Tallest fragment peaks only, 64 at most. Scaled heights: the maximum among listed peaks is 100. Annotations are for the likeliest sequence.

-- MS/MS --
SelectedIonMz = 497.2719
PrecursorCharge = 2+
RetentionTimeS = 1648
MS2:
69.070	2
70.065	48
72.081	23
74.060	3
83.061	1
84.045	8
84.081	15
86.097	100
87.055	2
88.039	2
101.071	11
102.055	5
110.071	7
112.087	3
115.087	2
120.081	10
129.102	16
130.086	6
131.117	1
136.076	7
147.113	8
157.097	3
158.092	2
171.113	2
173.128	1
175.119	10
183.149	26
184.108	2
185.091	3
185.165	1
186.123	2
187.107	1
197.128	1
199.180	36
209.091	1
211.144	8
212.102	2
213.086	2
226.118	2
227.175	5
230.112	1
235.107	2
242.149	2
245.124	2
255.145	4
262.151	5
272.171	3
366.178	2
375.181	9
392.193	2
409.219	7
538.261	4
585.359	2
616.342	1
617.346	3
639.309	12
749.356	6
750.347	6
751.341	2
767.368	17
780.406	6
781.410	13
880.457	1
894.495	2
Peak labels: 175.12 y1; 262.15 y2; 409.22 y3; 538.26 y4; 639.31 y5; 767.37 y6; 880.46 y7; 227.18 b2; 158.09 y1-NH3; 245.12 y2-NH3; 392.19 y3-NH3; 749.36 y6-H2O; 750.35 y6-NH3; 375.18 y6-H2O^2+; 199.18 a2; 212.10 int(QT-H2O); 230.11 int(QT); 235.11 int(FS); 242.15 int(IQ); 74.06 Imm-T; 84.05 Imm-E-H2O; 86.10 Imm-L/I; 101.07 Imm-Q; 102.06 Imm-E; 112.09 Imm-R-NH3; 120.08 Imm-F
Proposed peptide: LIQTEFSR
Est. probability: 99%
Modifications: none
Chemical formula: C44H72N12O14
Precursor error: +0.2 ppm
Intensity explained: 53%
Cleavages seen: 7 of 7
Protein: Lysophospholipase NTE1 (NTE1, Q04958)
Location: 1309-1316
Neutral mass: 992.529 Da

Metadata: The origin of the sample is Saccharomyces cerevisiae. Sample details: material: purified Dot1p protein (gel band). Digest: trypsin. The experiment used Q Exactive HF as its mass spectrometer.